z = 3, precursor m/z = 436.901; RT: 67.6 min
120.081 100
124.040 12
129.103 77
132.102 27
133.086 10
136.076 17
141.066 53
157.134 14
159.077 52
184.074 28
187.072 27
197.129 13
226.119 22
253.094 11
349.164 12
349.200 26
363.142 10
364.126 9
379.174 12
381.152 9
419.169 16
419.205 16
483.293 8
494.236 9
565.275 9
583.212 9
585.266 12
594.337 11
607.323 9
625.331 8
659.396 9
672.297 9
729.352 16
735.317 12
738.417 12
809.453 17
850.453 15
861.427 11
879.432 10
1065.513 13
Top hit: GEANKAIQDHLL
Conf.: 90%
Other candidates: nothing close
Modified residues: none
Elemental formula: C56H93N17O19
Calculated mass: 1307.6834 Da
Cleavages seen: 5 of 11
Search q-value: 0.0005
From protein: Nucleoprotein TPR (TPR, P12270)
Residues: 318-329
Protein's organism: Homo sapiens
Measured neutral mass: 1307.681 Da
Order taken from the database: G1-E2, A3-K5, Q8-L11
Interpreted peaks:
ion	m/z
y1	132.102
y5	625.331
y6	738.417
y7	809.453
b2	187.072
y5-H2O	607.323
a2	159.077

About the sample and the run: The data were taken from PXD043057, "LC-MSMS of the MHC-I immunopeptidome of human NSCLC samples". Taxon: Homo sapiens. Sample preparation did not include digestion with a protease. MS/MS acquired on orbitrap.